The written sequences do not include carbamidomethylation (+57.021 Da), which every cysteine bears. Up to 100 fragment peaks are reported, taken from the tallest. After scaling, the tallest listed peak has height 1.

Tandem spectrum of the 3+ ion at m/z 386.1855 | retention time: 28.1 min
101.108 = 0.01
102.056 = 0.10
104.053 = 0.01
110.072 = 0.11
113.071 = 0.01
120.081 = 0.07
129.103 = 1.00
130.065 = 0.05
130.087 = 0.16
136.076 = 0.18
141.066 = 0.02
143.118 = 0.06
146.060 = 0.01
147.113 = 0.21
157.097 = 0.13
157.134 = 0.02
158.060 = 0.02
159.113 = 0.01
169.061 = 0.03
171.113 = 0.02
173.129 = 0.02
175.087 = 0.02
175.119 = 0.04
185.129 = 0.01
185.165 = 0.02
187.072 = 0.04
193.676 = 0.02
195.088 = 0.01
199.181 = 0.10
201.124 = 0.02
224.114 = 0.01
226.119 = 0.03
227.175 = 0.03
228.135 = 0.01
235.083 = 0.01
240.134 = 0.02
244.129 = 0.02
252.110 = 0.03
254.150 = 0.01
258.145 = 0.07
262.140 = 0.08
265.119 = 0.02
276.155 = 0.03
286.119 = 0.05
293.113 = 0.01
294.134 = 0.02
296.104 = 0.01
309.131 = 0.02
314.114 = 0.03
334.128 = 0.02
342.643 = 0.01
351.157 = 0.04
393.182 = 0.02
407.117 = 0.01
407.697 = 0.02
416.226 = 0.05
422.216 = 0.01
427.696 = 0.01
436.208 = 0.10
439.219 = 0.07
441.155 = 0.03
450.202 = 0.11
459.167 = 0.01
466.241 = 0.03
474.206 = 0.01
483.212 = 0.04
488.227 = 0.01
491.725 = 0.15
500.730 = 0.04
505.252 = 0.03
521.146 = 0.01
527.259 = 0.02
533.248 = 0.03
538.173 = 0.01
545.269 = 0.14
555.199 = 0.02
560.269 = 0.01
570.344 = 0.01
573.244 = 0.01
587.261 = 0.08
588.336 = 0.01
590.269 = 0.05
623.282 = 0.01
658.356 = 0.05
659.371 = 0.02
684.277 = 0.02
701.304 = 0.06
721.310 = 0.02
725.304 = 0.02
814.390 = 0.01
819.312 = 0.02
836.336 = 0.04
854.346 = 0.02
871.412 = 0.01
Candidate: GVQ[+0.9840]GLNHGMDK (prob. 99%)
Mods: deamidation on Q3
Calculated mass: 1155.5343 Da
Error: +0.4 ppm
Matched intensity: 61%
Cleavages seen: 9 of 10
Precursor neutral mass: 1155.535 Da
Residues the ladder does not order: G1-V2
Fragment matches: imm. K (101.108), imm. M (104.053), imm. H (110.072), a2 (129.103), y1-NH3 (130.087), GL-CO internal (143.118), y1 (147.113), b2 (157.097), GL internal (171.113), Q[+0.9840]G internal (187.072), HG internal (195.088), NH-CO internal (224.114), LN internal (228.135), y2-H2O (244.129), NH internal (252.110), a3 (258.145), y2 (262.140), y5++ (294.134), NHG internal (309.131), y6-NH3++ (342.643), y6++ (351.157), y3 (393.182), y7++ (407.697), GLNH internal (422.216), y8-NH3++ (427.696), y8++ (436.208), b5-NH3 (439.219), HGMD internal (441.155), y4 (450.202), y9-H2O++ (491.725), y9++ (500.730), y5 (587.261), y6-NH3 (684.277), y6 (701.304), y7 (814.390), y8 (871.412)

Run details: The sample under study is from Homo sapiens. Conditions of this sample: material: saliva; clinical group: healthy; fraction: 6. Peptides were produced with trypsin as the protease. Peptides were fragmented with HCD.